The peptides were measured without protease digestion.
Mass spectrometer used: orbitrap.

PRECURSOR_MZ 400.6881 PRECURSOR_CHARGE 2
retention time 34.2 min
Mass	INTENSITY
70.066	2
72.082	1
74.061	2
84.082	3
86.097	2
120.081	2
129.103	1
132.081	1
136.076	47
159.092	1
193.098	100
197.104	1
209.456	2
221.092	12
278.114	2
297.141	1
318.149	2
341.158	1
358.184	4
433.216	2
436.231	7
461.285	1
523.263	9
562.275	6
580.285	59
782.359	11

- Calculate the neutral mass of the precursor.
  Result 799.362 Da; calc: (m/z − 1.00728) × 2.

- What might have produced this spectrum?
  GYGSGRGF
P(correct): 99%
Other candidates: nothing close

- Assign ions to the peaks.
  193.098 a2
580.285 y6
136.076 imm(Y)
221.092 b2
523.263 y5
436.231 y4
562.275 y6-H2O
358.184 GSGR internal
318.149 b7++
120.081 imm(F)
278.114 b3

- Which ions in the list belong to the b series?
  b2, b3 and b7.

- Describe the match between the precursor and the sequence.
  From the calculated m/z, 400.6879, an error of +0.4 ppm follows.

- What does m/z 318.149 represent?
  That peak, m/z 318.149, is b7++: the first 7 residues (GYGSGRG), charge 2+.

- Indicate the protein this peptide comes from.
  Heterogeneous nuclear ribonucleoproteins A2/B1 (HNRNPA2B1, P22626), residues 233 to 240.